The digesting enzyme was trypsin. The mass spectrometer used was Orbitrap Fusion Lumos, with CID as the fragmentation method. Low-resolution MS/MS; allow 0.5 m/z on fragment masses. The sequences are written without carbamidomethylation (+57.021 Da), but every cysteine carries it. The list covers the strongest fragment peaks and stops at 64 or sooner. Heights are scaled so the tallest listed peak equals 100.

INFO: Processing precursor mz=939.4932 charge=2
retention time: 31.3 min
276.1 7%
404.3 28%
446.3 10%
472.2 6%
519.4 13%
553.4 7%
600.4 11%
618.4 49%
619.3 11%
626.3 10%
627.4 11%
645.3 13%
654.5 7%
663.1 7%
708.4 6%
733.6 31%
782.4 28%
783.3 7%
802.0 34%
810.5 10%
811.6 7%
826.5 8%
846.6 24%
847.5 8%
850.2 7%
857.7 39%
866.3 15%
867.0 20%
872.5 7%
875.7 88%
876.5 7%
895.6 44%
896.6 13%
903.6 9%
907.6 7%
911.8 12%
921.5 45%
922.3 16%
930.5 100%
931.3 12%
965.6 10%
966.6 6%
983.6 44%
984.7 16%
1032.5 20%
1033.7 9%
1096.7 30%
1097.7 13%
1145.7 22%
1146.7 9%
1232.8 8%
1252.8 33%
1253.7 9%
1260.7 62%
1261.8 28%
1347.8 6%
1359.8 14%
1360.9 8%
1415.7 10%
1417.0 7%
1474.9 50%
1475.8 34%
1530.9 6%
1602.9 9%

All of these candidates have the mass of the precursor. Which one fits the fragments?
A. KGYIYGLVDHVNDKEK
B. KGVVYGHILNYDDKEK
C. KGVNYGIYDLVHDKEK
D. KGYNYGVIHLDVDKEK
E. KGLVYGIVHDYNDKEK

Best fit: D

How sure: 99%
Labelled peaks:
m/z 276.1: y_2
m/z 404.3: y_3
m/z 446.3: b_4-17
m/z 519.4: y_4
m/z 600.4: y_5-18
m/z 618.4: y_5
m/z 619.3: y_5 isotope
m/z 626.3: b_5
m/z 708.4: y_12^2+
m/z 733.6: y_6
m/z 782.4: b_7
m/z 783.3: b_7 isotope
m/z 802.0: b_14^2+
m/z 846.6: y_7
m/z 847.5: y_7 isotope
m/z 875.7: y_15^2+
m/z 895.6: b_8
m/z 896.6: b_8 isotope
m/z 930.5: p-18^2+
m/z 965.6: y_8-18
m/z 983.6: y_8
m/z 984.7: y_8 isotope
m/z 1032.5: b_9
m/z 1096.7: y_9
m/z 1097.7: y_9 isotope
m/z 1145.7: b_10
m/z 1146.7: b_10 isotope
m/z 1232.8: a_11
m/z 1252.8: y_11
m/z 1253.7: y_11 isotope
m/z 1260.7: b_11
m/z 1261.8: b_11 isotope
m/z 1359.8: b_12
m/z 1360.9: b_12 isotope
m/z 1415.7: y_12
m/z 1474.9: b_13
m/z 1475.8: b_13 isotope
m/z 1602.9: b_14